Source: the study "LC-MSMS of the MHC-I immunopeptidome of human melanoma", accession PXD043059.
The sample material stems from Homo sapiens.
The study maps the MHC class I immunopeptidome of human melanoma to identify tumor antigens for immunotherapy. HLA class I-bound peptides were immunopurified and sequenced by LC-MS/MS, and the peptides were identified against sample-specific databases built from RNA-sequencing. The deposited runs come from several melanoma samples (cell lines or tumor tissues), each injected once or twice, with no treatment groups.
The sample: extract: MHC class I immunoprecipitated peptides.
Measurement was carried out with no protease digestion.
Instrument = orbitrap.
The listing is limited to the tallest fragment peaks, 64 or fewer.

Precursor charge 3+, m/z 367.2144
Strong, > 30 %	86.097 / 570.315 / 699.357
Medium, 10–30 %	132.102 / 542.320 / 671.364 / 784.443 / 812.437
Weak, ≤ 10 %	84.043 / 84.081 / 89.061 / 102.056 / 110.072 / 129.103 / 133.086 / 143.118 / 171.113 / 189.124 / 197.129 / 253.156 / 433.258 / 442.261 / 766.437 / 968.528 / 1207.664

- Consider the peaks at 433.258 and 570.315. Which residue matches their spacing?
  The peaks are 137.057 apart, matching histidine (H) with residue mass 137.059.

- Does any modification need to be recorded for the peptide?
  No reportable modification.

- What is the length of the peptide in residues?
  Residue count: 9.

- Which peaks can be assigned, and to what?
  132.10  y1+
189.12  y2+
433.26  b3+
570.32  b4+
699.36  b5+
812.44  b6+
968.53  b8+
171.11  y2-H2O+
542.32  a4+
671.36  a5+
784.44  a6+
86.10  Imm-L/I
102.06  Imm-E
110.07  Imm-H

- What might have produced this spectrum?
  RLYHELVGL
Probability correct: 0.99
Other candidates: none in contention